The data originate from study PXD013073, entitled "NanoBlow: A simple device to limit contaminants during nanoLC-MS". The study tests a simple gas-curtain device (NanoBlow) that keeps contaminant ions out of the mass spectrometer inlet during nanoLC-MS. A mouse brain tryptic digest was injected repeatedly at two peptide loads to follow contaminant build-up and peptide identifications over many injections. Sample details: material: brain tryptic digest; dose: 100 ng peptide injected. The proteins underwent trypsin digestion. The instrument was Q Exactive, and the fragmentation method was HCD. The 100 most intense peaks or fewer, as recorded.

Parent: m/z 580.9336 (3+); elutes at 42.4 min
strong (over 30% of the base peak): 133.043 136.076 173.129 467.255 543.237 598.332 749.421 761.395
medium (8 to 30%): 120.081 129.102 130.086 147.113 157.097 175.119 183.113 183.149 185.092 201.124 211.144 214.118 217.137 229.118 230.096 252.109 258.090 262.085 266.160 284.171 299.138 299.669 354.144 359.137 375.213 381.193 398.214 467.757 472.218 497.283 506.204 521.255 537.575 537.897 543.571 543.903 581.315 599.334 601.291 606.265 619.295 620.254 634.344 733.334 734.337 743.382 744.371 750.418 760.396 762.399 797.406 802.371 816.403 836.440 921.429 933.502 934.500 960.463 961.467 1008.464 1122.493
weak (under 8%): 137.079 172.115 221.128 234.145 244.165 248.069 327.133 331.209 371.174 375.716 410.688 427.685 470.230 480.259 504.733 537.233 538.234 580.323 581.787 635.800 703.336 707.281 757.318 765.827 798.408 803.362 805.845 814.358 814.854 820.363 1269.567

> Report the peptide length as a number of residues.
Its length is 14 residues.

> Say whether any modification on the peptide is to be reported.
Yes, the peptide is modified: carbamidomethylation on C3 and carbamidomethylation on C8.

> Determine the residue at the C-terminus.
The residue is lysine (K).

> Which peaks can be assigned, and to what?
136.076 is immonium Y, 598.332 is y5, 761.395 is y6, 133.043 is immonium C(cam), 543.237 is y13+++, 398.214 is y3, 284.171 is y2, 762.399 is y6 M+1, 733.334 is b6, 497.283 is y4, 599.334 is y5 M+1, 147.113 is y1, 183.149 is a2, 258.090 is internal-PC[+57.0215], 120.081 is immonium F, 543.571 is y13+++ M+1, 252.109 is internal-NH, 921.429 is y7, 129.102 is y1-H2O, 266.160 is y2-H2O, 211.144 is b2, 472.218 is b4, 734.337 is b6 M+1, 130.086 is y1-NH3, 620.254 is internal-PC[+57.0215]TFN, 230.096 is internal-PC[+57.0215]-CO, 1122.493 is y9, 744.371 is y6-NH3, 619.295 is b5, 543.903 is y13+++ M+2, 262.085 is internal-C[+57.0215]T, 506.204 is internal-PC[+57.0215]TF, 743.382 is y6-H2O, 214.118 is internal-VN, 359.137 is internal-PC[+57.0215]T, 1008.464 is y8, 299.669 is y5++, 757.318 is y12-NH3++, 504.733 is y8++, 805.845 is y13-NH3++, 137.079 is immonium Y M+1, 820.363 is b7, 814.358 is y13++, 480.259 is y4-NH3, 814.854 is y13++ M+1, 707.281 is internal-PC[+57.0215]TFNS, 765.827 is y12++, 1269.567 is y10, 371.174 is b3, 248.069 is internal-SC[+57.0215]

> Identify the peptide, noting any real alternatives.
LPC[+57.0215]TFNSC[+57.0215]YTVNHK [99%]
Likely interfering peptide: SIYYITGESK (2+, m/z 580.80): 201.124 is b2, 234.145 is y2, 521.255 is y5, 634.344 is y6, 797.406 is y7, 798.408 is b7, 960.463 is y8